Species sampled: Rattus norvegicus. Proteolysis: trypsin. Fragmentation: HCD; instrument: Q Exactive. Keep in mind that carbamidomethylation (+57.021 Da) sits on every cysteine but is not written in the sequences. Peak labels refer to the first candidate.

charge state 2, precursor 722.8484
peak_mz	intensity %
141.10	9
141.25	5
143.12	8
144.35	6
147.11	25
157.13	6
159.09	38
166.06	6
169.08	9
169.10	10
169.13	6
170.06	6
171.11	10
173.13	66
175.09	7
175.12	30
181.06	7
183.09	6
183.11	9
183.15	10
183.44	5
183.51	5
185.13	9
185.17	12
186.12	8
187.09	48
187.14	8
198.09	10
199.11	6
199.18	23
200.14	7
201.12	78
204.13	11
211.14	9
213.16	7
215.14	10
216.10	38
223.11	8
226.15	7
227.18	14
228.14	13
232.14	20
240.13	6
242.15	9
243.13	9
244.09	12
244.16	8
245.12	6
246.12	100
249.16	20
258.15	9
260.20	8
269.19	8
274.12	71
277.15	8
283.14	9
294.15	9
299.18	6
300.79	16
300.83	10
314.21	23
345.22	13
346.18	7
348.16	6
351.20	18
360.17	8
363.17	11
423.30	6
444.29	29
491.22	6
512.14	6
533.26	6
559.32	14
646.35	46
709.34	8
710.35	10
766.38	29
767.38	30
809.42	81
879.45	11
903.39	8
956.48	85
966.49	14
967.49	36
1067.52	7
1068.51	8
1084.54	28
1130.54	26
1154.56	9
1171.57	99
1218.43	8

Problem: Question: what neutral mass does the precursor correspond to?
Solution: It is 1443.682 Da, since (m/z − 1.00728) × 2 gives that value.

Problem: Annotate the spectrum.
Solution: y1 (175.12) | y2 (232.14) | y3 (345.22) | y4 (444.29) | y5 (559.32) | y6 (646.35) | y7 (809.42) | y8 (956.48) | y9 (1084.54) | y10 (1171.57) | b2 (274.12) | y9-NH3 (1067.52) | y10-NH3 (1154.56) | a2 (246.12) | internal LG-CO (143.12) | internal LG (171.11) | internal VL-CO (185.17) | internal SQ-H2O (198.09) | internal VL (213.16) | internal SQ (216.10) | internal SQF (363.17) | immonium W (159.09)

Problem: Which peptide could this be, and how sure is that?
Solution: SWSQFYSDVLGR [very high, 99%]

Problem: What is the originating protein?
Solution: UDP-glucuronosyltransferase 2B1 (Ugt2b1, P09875), residues 232 to 243.

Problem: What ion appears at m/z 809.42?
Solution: Assignment for m/z 809.42: y7, i.e. the last 7 residues (YSDVLGR), charge 1+.

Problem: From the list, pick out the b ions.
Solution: b2.